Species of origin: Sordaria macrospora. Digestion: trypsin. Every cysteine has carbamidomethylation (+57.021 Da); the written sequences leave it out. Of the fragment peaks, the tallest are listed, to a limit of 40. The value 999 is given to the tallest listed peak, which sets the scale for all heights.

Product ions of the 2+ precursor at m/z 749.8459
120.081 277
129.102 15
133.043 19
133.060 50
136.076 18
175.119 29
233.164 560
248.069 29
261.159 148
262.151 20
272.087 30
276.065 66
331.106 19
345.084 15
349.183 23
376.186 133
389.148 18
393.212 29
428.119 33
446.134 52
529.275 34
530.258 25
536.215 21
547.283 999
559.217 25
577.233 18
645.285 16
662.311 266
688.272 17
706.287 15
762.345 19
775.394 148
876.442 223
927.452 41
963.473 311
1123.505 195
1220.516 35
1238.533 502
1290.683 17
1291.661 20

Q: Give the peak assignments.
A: {"imm F": 120.081, "imm C(cam)": 133.043, "y1+": 175.119, "a2+": 233.164, "internal CS": 248.069, "b2+": 261.159, "y2+": 262.151, "internal DC": 276.065, "y3+": 349.183, "b3+": 376.186, "internal IDC": 389.148, "y5-H2O+": 529.275, "y5-NH3+": 530.258, "b4+": 536.215, "y5+": 547.283, "y6-NH3+": 645.285, "y6+": 662.311, "b6-H2O+": 706.287, "y7+": 775.394, "y8+": 876.442, "y9+": 963.473, "y10+": 1123.505, "y11-H2O+": 1220.516, "y11+": 1238.533}

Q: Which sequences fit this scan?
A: {"FIDCSTIDPTSSR": "confident, 99%"}

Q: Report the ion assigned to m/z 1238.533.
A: m/z: 1238.533 | Ion: y11+ | Description: the last 11 residues (DCSTIDPTSSR), charge 1+

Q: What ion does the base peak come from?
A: That's y5+ at m/z 547.283, in other words the last 5 residues (PTSSR), charge 1+.